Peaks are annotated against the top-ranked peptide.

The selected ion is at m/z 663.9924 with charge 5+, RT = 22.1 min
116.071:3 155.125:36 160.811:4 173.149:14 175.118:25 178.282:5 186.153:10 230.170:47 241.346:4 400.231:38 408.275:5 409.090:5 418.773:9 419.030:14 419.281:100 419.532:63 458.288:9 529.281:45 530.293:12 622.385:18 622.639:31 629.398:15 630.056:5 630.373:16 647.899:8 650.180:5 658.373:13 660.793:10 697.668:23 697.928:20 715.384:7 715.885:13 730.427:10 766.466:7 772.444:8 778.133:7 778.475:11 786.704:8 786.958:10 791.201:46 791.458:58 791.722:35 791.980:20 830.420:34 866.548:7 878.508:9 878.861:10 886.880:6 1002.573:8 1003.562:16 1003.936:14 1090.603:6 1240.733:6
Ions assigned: {"y1": 175.118, "y3": 400.231, "y4": 529.281, "y10^3": 629.398, "y16^3": 886.880, "b1": 458.288, "b3": 658.373, "b4": 715.384, "b5": 830.420, "b9^2": 715.885, "a3": 630.373, "intact tag": 230.170}
Possible identities:
#1 [TMT6plex]-K[Succinyl]AEGDAK[TMT6plex]GDK[TMT6plex]AK[TMT6plex]VK[TMT6plex]DEPQR	40%
#2 other	60%

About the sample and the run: The study's record names Homo sapiens and Rattus norvegicus. Proteins were cut into peptides with Arg-C. Instrument: Orbitrap Fusion Lumos; fragmentation: HCD.